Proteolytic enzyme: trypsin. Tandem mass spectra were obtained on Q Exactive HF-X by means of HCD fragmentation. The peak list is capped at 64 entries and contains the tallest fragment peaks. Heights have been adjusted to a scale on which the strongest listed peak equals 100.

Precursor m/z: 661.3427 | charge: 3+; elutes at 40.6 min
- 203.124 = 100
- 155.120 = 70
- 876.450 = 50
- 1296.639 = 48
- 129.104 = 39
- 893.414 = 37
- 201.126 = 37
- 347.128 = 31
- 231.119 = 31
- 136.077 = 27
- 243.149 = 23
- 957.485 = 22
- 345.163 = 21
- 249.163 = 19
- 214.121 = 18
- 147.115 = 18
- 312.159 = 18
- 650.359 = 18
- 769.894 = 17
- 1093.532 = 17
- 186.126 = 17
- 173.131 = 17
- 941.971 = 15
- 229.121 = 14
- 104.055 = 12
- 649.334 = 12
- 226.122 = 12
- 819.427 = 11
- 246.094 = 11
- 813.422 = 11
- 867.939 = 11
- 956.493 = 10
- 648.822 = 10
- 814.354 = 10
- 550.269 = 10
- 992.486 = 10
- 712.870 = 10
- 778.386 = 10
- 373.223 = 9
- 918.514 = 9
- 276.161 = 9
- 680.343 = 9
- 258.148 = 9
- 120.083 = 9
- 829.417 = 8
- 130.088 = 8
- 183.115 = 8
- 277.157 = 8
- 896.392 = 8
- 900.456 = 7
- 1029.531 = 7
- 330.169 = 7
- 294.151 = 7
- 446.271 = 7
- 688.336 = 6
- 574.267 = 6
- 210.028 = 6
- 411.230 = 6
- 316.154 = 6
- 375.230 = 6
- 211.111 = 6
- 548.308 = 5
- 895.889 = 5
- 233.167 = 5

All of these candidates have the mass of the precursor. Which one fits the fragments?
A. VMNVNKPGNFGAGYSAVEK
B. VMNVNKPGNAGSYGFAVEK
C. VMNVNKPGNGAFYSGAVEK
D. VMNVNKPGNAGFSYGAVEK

Which one? B, VMNVNKPGNAGSYGFAVEK.

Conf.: 99%
Labelled peaks: imm M 104.055, imm F 120.083, y1-18 129.104, y1-17 130.088, imm Y 136.077, y1 147.115, internal NV-28 186.126, a2 203.124, internal NV 214.121, b2 231.119, internal NK 243.149, internal MN 246.094, y2-18 258.148, y2 276.161, b3 345.163, y3 375.230, y4 446.271, y13^2+ 648.822, y6 650.359, y14^2+ 712.870, y15^2+ 769.894, y7 813.422, y16^2+ 819.427, y17-17^2+ 867.939, y17^2+ 876.450, y8 900.456, y18^2+ 941.971, y9 957.485, y13 1296.639
Likely interfering peptide: EVTVDEVNAAM[Oxidation]K/2 at m/z 661.33, with b2 229.121, y2 294.151, b3 330.169, y5 550.269, y7 778.386, y8 893.414, y9 992.486, y10 1093.532